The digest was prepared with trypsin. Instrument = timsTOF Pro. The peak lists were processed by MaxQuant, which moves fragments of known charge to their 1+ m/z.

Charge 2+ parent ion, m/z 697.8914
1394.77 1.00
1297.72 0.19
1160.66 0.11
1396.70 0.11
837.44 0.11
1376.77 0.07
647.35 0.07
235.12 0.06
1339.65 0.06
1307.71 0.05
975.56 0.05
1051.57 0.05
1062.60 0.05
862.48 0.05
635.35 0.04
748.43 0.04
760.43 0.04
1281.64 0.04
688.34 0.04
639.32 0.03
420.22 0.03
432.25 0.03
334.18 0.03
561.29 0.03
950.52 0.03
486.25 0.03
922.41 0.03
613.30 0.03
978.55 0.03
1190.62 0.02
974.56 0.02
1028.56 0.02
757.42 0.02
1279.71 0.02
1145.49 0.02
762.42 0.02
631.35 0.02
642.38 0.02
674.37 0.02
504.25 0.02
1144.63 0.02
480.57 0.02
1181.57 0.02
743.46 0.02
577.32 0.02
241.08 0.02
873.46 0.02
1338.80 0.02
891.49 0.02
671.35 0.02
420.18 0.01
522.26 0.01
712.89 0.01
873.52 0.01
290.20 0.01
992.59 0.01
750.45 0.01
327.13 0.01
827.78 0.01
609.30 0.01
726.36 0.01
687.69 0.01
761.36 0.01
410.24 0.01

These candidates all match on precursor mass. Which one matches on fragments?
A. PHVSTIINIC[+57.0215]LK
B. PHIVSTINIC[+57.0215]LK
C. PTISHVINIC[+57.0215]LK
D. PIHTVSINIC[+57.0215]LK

Answer: A

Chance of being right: 0.99
Marked peaks:
- 1394.77: parent
- 1297.72: y11
- 1160.66: y10
- 647.35: y5
- 235.12: b2
- 975.56: b9
- 862.48: b8
- 635.35: b6
- 748.43: b7
- 760.43: y6
- 420.22: y3
- 334.18: b3
- 974.56: y8
- 1279.71: y11-H2O
- 504.25: b5-H2O
- 522.26: b5
- 873.52: y7